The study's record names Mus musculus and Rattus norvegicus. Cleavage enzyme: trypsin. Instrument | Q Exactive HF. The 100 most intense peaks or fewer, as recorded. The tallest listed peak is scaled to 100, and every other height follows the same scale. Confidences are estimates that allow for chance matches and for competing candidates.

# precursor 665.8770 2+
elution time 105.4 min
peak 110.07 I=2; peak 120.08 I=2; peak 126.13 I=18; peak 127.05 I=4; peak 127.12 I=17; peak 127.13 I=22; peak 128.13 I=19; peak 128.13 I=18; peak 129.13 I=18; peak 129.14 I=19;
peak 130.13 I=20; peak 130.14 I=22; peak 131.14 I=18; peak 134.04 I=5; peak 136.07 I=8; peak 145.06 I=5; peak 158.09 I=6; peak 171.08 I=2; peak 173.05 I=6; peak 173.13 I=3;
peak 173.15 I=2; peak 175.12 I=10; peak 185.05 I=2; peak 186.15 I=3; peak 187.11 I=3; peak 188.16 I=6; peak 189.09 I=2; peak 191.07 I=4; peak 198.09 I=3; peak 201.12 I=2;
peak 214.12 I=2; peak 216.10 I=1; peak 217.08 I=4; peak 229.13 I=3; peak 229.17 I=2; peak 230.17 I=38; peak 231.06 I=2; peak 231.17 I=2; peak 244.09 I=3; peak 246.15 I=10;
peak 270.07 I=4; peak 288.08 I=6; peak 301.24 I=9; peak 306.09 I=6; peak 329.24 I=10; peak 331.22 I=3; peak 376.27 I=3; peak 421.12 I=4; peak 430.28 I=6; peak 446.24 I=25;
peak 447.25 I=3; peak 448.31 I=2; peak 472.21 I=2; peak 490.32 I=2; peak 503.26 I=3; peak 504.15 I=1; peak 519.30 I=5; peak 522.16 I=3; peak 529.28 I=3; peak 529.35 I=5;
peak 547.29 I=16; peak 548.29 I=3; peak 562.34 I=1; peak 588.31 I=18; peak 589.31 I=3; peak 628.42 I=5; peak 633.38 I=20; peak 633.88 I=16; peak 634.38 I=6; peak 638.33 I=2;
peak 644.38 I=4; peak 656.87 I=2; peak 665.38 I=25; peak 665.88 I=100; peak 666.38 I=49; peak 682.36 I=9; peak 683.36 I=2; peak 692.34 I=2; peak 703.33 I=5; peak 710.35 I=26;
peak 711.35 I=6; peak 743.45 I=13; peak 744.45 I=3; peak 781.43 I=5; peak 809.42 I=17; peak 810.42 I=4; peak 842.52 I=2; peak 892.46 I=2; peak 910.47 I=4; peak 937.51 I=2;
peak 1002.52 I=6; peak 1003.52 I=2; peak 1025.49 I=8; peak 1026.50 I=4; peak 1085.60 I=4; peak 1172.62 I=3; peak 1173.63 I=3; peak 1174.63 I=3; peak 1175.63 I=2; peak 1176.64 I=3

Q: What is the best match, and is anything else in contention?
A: [+229.1629]-VTVVDVNEAR - 0.99

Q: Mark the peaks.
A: {"175.12": "y1", "246.15": "y2", "588.31": "y5", "703.33": "y6", "1002.52": "y9", "329.24": "b1", "430.28": "b2", "529.35": "b3", "628.42": "b4", "743.45": "b5", "842.52": "b6", "1085.60": "b8", "158.09": "y1-NH3", "229.13": "y2-NH3", "472.21": "y4-NH3", "301.24": "a1", "656.87": "p-H2O^2", "665.88": "p^2", "230.17": "whole tag", "126.13": "reporter", "127.12": "reporter", "127.13": "reporter", "128.13": "reporter", "128.13": "reporter", "129.13": "reporter", "129.14": "reporter", "130.13": "reporter", "130.14": "reporter", "131.14": "reporter", "231.17": "whole tag isotope", "589.31": "y5 isotope", "666.38": "p^2 isotope", "744.45": "b5 isotope", "1003.52": "y9 isotope"}

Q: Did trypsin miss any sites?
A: None were missed.